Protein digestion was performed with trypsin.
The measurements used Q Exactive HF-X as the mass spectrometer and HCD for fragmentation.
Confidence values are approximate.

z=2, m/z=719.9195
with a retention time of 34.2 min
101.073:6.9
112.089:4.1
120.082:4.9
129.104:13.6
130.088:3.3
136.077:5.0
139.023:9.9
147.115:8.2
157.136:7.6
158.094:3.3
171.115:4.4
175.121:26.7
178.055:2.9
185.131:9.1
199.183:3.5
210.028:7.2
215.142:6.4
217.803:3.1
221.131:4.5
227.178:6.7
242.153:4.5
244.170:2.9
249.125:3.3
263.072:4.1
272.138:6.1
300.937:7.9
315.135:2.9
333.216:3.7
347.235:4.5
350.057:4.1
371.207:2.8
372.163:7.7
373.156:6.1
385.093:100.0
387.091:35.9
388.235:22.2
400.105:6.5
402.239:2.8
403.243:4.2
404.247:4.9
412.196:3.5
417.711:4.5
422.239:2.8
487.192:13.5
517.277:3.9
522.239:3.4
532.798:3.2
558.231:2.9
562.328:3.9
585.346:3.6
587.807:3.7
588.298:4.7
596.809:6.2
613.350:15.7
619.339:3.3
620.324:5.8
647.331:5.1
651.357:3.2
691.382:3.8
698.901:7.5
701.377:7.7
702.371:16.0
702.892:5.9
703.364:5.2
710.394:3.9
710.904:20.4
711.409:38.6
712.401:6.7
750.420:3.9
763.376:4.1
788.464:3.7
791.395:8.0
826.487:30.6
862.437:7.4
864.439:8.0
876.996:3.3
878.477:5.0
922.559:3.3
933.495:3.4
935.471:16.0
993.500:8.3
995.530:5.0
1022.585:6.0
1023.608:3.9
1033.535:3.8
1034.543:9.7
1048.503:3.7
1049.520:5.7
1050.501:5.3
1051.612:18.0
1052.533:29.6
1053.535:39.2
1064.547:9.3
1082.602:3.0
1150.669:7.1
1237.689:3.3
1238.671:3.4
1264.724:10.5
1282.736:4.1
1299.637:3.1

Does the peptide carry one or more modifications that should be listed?
No, nothing to report.

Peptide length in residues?
Its length is 14 residues.

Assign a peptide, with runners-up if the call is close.
LASGAGRPIVEVNR
Certainty: secure, 99%
Other contenders: none close

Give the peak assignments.
175.12 is y1, 388.24 is y3, 517.28 is y4, 826.49 is y7, 185.13 is b2, 613.35 is b7, 710.39 is b8, 922.56 is b10, 1051.61 is b11, 1150.67 is b12, 1264.72 is b13, 158.09 is y1-17, 272.14 is y2-17, 371.21 is y3-17, 712.40 is y6-17, 1022.59 is y9-17, 1237.69 is y12-17, 619.34 is y12-17(2+), 403.24 is b9-18(2+), 157.14 is a2, 244.17 is a3, 1023.61 is a11, 710.90 is p-18(2+), 711.41 is p-17(2+), 112.09 is Imm-R-17

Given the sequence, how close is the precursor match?
Referenced to the computed m/z of 719.9099, the error is +13.4 ppm.